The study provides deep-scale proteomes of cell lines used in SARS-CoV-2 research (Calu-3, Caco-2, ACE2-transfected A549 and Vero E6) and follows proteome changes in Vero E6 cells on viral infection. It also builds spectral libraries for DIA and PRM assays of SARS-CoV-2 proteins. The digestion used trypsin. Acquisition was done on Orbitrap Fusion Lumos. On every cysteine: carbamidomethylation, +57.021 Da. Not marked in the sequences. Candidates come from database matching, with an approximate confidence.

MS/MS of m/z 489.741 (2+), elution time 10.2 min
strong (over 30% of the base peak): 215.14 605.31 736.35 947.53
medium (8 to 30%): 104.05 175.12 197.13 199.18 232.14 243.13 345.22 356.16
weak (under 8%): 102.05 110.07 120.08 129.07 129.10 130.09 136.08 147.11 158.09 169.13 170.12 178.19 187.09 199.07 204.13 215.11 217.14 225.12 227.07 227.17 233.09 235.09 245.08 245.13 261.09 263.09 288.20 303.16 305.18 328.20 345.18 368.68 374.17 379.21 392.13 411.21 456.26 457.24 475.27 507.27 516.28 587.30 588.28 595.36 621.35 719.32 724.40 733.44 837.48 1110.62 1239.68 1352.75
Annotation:
y1	175.12
y2	232.14
y3	345.22
y5	605.31
y5^2+	303.16
y6	736.35
y6^2+	368.68
b2	243.13
b3	374.17
y1-17	158.09
y2-17	215.11
y3-17	328.20
y4-18	456.26
y4-17	457.24
y5-18	587.30
y5-17	588.28
y6-17	719.32
b2-18	225.12
b3-18	356.16
a1	102.05
a2	215.14
internal IM-28	217.14
internal ME-28	233.09
internal MM-28	235.09
internal IM	245.13
internal ME	261.09
internal MM	263.09
internal MME	392.13
Imm-M	104.05
Peptide candidates: {"EIMMELGR": "near certain"}
PTMs: none; Calculated mass: 977.4674 Da; Share of listed intensity explained: 70%; Bond coverage: 5 of 7